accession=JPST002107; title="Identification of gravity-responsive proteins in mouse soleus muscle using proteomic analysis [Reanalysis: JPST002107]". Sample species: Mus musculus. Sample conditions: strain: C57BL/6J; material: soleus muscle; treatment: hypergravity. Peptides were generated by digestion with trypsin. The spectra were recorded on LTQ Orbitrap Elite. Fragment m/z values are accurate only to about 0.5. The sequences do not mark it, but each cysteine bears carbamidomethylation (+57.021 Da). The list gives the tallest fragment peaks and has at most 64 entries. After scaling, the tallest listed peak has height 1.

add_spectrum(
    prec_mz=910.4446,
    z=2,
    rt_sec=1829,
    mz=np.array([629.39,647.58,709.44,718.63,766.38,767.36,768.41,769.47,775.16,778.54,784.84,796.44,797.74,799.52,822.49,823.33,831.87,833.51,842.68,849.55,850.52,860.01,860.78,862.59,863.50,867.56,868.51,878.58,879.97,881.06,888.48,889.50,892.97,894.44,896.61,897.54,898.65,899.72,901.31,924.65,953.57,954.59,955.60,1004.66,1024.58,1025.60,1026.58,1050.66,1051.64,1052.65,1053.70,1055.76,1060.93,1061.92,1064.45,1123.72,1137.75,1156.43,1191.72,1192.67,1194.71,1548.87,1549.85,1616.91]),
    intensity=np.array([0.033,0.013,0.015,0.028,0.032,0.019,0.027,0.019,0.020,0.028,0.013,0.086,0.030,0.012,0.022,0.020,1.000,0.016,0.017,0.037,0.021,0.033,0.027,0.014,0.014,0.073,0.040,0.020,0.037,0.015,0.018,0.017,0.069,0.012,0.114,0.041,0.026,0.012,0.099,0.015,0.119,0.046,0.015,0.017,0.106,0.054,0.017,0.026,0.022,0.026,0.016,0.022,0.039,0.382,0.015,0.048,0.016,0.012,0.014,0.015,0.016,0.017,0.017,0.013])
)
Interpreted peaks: [(629.39, "y7"), (718.63, "y17++"), (768.41, "a9"), (778.54, "b9-H2O"), (796.44, "b9"), (822.49, "y19-H2O++"), (831.87, "y19++"), (849.55, "b10-H2O"), (850.52, "b10-H2O iso1"), (860.01, "y20++"), (867.56, "b10"), (868.51, "b10 iso1"), (896.61, "y10"), (897.54, "y10 iso1"), (901.31, "precursor-H2O++"), (953.57, "y11"), (954.59, "y11 iso1"), (1024.58, "y12"), (1025.60, "y12 iso1")]
Ranked matches:
  TGP[Oxidation]P[Oxidation]GPSGIAGPP[Oxidation]GP[Oxidation]P[Oxidation]GAAGK: 65%
  another sequence or form: 35%
Neutral mass: 1818.875 Da